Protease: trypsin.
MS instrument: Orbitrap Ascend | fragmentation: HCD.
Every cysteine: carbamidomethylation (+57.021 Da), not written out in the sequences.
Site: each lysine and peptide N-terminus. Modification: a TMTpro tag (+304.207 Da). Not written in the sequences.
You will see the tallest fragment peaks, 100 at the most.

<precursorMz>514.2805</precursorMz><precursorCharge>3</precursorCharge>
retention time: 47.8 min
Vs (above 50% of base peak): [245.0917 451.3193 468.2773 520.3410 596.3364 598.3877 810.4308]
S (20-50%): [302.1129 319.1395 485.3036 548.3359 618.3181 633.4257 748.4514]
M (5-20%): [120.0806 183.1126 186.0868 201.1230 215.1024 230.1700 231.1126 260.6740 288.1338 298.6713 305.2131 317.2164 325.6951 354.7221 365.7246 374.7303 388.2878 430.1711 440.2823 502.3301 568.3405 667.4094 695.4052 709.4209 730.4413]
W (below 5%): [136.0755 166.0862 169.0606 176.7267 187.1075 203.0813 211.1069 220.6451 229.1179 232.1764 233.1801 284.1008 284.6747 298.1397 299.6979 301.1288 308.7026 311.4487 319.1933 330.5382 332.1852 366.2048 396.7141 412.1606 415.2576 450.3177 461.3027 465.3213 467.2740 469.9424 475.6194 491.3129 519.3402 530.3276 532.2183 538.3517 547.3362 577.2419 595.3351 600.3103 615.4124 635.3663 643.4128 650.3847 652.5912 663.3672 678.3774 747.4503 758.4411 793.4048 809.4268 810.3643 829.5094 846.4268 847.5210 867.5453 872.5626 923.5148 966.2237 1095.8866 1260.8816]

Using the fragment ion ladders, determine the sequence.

At charge 3+, a precursor m/z of 514.2805 gives a neutral mass of 1539.820 Da.

y-ion series, C-terminus onward, starting at 19.018 (water plus a proton):
y1 451.3193: +432.3015 = K(+304.21)
y2 618.3181: +166.9988 = S(+79.97)
y4 846.4268: +228.1087 = perhaps D + L/I, or E + V, or M + P (order unknown)
From the last y ion up to MH+: 694.40 = an open gap

From a start of one proton (1.007), the b ions read from the N-terminal end:
b1 468.2773: +467.2700 = Y with the terminal +304.21
b2 596.3364: +128.0591 = Q
b3 695.4052: +99.0688 = V
b4 810.4308: +115.0256 = D
b5 923.5148: +113.0840 = L/I
Step from the last b ion to MH+ less water: 599.30 = an open gap

Assigned peptide YQVDLS[Phospho]K, theoretical mass 1539.820 Da. The ladders do not distinguish L from I.

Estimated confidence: 99%
Annotated peaks:
451.3193,y1
618.3181,y2
366.2048,y3++
846.4268,y4
468.2773,b1
596.3364,b2
695.4052,b3
810.4308,b4
923.5148,b5
520.3410,y2-H3PO4
600.3103,y2-H2O
260.6740,y2-H3PO4++
633.4257,y3-H3PO4
317.2164,y3-H3PO4++
748.4514,y4-H3PO4
374.7303,y4-H3PO4++
847.5210,y5-H3PO4
678.3774,b3-NH3
793.4048,b4-NH3
440.2823,a1
568.3405,a2
667.4094,a3
187.1075,int(VD-CO)
201.1230,int(DL-CO)
215.1024,int(VD)
229.1179,int(DL)
136.0755,Y immonium
305.2131,whole tag